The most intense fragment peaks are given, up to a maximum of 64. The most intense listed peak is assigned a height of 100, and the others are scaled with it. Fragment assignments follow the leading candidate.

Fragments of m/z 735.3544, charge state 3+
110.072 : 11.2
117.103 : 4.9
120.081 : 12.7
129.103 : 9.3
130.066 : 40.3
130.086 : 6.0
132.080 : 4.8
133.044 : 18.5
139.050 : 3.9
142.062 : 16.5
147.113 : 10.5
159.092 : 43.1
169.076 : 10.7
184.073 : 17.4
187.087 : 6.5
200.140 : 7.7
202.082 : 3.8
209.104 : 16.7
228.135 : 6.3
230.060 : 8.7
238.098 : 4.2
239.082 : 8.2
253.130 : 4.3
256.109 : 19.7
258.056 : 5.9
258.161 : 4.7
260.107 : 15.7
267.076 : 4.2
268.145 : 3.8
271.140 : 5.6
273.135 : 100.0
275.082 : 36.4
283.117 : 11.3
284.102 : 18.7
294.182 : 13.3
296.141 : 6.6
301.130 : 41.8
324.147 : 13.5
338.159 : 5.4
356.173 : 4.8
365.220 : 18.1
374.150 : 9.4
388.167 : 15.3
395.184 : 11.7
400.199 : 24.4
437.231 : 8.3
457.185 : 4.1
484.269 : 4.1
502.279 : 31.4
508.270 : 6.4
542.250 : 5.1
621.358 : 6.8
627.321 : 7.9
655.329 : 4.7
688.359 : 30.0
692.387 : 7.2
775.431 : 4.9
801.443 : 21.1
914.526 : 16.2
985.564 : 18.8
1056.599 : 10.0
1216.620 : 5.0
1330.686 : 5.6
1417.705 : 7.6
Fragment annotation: 147.113 [y1] | 294.182 [y2] | 365.220 [y3] | 502.279 [y4] | 688.359 [y5] | 801.443 [y6] | 914.526 [y7] | 985.564 [y8] | 1056.599 [y9] | 1330.686 [y11] | 1417.705 [y12] | 301.130 [b2] | 400.199 [b3] | 129.103 [y1-H2O] | 130.086 [y1-NH3] | 484.269 [y4-H2O] | 283.117 [b2-H2O] | 284.102 [b2-NH3] | 273.135 [a2] | 184.073 [internal SN-H2O] | 200.140 [internal NL-CO] | 202.082 [internal SN] | 209.104 [internal HA] | 228.135 [internal NL] | 260.107 [internal VC[+57.0215]] | 275.082 [internal C[+57.0215]N] | 324.147 [internal WH] | 356.173 [internal HAF] | 374.150 [internal VC[+57.0215]N] | 388.167 [internal C[+57.0215]NL] | 395.184 [internal WHA] | 437.231 [internal LWH] | 508.270 [internal LWHA] | 542.250 [internal WHAF] | 110.072 [imm(H)] | 120.081 [imm(F)] | 133.044 [imm(C(cam))] | 159.092 [imm(W)]
Assignment: NWVC[+57.0215]NLSNC[+57.0215]AALLWHAFK - almost certain, 99%
Molecular formula: C100H146N28O25S2 | Calculated mass: 2203.0455 Da | Matched intensity: 76% | Bonds covered: 13 of 17 | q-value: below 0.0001 | Source protein: GAF domain nucleotide-binding protein (NCU01163, Q1K867) | Species: Neurospora crassa | Measured neutral mass: 2203.041 Da

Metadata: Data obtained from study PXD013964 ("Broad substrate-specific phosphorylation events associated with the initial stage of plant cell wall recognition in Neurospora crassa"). Sampled organism(s): Neurospora crassa. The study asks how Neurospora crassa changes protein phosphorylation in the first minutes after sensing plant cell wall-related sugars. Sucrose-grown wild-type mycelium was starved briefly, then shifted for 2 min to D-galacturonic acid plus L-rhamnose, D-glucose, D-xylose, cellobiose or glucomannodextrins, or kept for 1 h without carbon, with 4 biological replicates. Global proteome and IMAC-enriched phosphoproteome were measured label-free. Sample details: strain: FGSC 2489; genotype: wild type; medium: Vogel's salts, pre-grown on 2% sucrose; treatment: D-xylose; dose: 2 mM; time: 2 minute. enzyme=trypsin. Measurements were performed with Q Exactive as the instrument.